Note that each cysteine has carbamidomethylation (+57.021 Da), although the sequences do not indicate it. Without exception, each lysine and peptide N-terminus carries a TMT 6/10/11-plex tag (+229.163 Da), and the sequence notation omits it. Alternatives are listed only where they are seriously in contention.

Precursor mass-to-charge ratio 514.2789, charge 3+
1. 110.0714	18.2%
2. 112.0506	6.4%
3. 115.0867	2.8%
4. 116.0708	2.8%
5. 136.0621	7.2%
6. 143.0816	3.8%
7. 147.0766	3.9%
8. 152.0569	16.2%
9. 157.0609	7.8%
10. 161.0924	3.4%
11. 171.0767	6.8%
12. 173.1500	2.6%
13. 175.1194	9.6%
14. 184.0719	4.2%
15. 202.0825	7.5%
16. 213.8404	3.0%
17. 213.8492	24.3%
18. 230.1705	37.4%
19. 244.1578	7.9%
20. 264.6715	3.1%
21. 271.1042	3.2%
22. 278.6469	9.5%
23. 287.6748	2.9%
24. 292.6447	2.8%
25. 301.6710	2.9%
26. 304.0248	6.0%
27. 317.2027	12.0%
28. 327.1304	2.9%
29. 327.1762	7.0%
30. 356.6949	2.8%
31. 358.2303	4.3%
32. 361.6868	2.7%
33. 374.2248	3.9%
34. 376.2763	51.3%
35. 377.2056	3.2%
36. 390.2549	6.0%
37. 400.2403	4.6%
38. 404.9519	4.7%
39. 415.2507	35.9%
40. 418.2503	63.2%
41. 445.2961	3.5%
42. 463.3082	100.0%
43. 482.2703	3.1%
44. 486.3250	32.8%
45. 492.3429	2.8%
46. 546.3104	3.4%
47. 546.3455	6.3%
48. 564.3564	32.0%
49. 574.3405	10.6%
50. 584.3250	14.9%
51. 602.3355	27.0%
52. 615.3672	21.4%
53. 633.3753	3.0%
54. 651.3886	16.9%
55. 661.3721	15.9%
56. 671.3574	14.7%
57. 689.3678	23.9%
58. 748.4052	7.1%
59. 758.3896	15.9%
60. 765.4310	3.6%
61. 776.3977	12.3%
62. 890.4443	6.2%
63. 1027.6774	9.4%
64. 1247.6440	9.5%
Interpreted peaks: y1+ at 376.28 | y2+ at 463.31 | y3+ at 564.36 | y4+ at 651.39 | y5+ at 765.43 | b1+ at 317.20 | b2+ at 418.25 | b4+ at 602.34 | b5+ at 689.37 | b6+ at 776.40 | b7+ at 890.44 | y2-H2O+ at 445.30 | y3-H2O+ at 546.35 | y4-H2O+ at 633.38 | y5-NH3+ at 748.41 | b2-H2O+ at 400.24 | b4-H2O+ at 584.33 | b5-H2O+ at 671.36 | b6-H2O+ at 758.39 | a2+ at 390.25 | a4+ at 574.34 | a5+ at 661.37 | int SN-H2O at 184.07 | int SN at 202.08 | cleaved tag at 230.17
Suggested sequence: STPSSSNSTSK
Reliability: firm
PTMs: only the fixed ones
Precursor mass error: +0.2 ppm
Cleavages seen: 9 of 10
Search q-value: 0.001
Source protein: Phosphatidylinositol-binding clathrin assembly protein (PICALM, Q13492)
Residues: 378-388
Taxon: Homo sapiens
Neutral mass: 1539.815 Da

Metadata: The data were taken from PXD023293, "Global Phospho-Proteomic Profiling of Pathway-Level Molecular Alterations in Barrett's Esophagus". Species sampled: Homo sapiens. The peptides result from digestion with trypsin. Mass spectrometer: Q Exactive HF-X. These are deconvoluted peaks, so an ion of higher charge, the precursor included, can appear at its 1+ m/z.